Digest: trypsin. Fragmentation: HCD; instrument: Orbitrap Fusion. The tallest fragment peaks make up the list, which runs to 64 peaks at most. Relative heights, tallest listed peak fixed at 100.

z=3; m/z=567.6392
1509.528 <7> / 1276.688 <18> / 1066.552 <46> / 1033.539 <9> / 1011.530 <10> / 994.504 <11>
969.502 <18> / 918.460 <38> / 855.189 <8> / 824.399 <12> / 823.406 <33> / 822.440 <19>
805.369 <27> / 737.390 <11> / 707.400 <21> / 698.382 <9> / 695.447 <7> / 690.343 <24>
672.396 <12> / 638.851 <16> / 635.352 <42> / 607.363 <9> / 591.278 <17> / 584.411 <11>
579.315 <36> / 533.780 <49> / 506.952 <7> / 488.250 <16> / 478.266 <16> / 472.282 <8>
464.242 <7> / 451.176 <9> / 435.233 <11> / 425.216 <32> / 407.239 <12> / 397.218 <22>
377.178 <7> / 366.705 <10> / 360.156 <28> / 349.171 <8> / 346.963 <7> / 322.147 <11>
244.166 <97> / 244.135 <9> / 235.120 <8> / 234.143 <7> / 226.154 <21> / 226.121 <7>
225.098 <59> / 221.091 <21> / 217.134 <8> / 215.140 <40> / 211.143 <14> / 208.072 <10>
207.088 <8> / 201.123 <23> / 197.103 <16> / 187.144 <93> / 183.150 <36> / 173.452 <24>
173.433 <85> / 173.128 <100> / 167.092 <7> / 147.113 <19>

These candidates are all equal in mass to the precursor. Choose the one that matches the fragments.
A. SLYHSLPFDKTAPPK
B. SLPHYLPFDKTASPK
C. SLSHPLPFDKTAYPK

C, SLSHPLPFDKTAYPK.

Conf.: high, 99%
Fragment matches: [(147.113, "y1+"), (173.128, "a2+"), (183.150, "int PL-CO"), (197.103, "int SH-CO"), (201.123, "b2+"), (207.088, "int SH-H2O"), (211.143, "int PL"), (225.098, "int SH"), (226.154, "y2-H2O+"), (235.120, "int HP"), (244.166, "y2+"), (360.156, "int PFD"), (366.705, "b7++"), (397.218, "a4+"), (425.216, "b4+"), (435.233, "int LSHP"), (478.266, "y4+"), (488.250, "int PFDK"), (533.780, "y9++"), (579.315, "y5+"), (635.352, "b6+"), (638.851, "y11++"), (698.382, "y12-H2O++"), (707.400, "y6+"), (822.440, "y7+"), (969.502, "y8+"), (994.504, "b9+"), (1066.552, "y9+"), (1276.688, "y11+")]